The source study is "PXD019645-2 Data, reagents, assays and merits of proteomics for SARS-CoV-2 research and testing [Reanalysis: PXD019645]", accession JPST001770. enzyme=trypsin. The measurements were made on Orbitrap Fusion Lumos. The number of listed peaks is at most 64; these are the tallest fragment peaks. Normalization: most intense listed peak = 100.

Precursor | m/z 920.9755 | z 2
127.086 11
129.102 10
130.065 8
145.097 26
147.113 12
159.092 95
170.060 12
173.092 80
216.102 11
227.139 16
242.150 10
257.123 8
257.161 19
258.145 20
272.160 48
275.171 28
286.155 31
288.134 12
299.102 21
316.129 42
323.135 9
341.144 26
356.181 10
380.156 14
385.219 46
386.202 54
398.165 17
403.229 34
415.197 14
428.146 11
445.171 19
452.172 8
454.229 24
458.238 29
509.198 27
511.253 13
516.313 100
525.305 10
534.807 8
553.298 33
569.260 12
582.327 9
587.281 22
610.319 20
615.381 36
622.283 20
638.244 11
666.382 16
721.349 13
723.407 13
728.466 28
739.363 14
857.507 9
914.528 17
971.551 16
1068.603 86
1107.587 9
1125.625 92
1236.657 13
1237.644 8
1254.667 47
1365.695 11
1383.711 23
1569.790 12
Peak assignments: 147.113 y1, 275.171 y2, 403.229 y3, 516.313 y4, 615.381 y5, 728.466 y6, 857.507 y7, 914.528 y8, 971.551 y9, 1068.603 y10, 534.807 y10^2+, 1125.625 y11, 1254.667 y12, 1383.711 y13, 1569.790 y14, 173.092 b2, 272.160 b3, 458.238 b4, 587.281 b5, 129.102 y1-18, 257.161 y2-18, 258.145 y2-17, 385.219 y3-18, 386.202 y3-17, 1236.657 y12-18, 1237.644 y12-17, 1365.695 y13-18, 145.097 a2, 242.150 internal IQ, 257.123 internal QQ, 286.155 internal VW, 288.134 internal WE-28, 316.129 internal WE, 341.144 internal EGPG, 415.197 internal VWE, 445.171 internal WEE, 454.229 internal PGGEL, 553.298 internal PGGELV, 159.092 imm. W
Proposed peptide: TAVWEEGPGGELVIQQK
Estimated probability: 0.99
Next best: none
Calculated monoisotopic mass: 1839.9367 Da
Share of listed intensity explained: 79%
Backbone bonds with an ion: 15 of 16
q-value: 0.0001
Observed mass: 1839.936 Da